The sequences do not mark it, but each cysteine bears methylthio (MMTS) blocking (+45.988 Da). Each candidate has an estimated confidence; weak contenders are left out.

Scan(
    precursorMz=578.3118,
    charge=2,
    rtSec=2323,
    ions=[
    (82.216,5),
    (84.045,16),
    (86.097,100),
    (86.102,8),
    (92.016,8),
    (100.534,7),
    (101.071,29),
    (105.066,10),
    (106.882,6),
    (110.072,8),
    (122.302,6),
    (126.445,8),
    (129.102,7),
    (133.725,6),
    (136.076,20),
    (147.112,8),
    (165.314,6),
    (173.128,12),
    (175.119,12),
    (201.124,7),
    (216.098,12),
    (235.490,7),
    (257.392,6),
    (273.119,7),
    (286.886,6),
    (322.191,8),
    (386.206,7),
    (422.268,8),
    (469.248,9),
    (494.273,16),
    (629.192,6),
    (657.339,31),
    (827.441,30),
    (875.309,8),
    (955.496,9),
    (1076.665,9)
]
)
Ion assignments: 86.097 -> immonium L/I | 657.339 -> y5 | 827.441 -> y7 | 101.071 -> immonium Q | 136.076 -> immonium Y | 84.045 -> immonium Q-NH3 | 494.273 -> y4 | 175.119 -> y1 | 173.128 -> a2 | 216.098 -> int SQ | 469.248 -> y8-H2O^2 | 955.496 -> y8 | 322.191 -> y2 | 273.119 -> int SQG | 201.124 -> b2 | 386.206 -> b4
First choice: ISQGIYTAFR [99%]
Calculated mass: 1154.6084 Da
Share of listed intensity explained: 70%
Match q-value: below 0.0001
Protein match: LOW QUALITY PROTEIN: apolipophorins-like (LOC103505251, A0A3Q0IJI9)
Position in protein: 2535-2544
Measured neutral mass: 1154.609 Da

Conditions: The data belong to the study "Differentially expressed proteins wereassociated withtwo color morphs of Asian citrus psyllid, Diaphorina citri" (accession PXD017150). The sample originates from Diaphorina citri. The digest was prepared with trypsin. These spectra were measured on Q Exactive.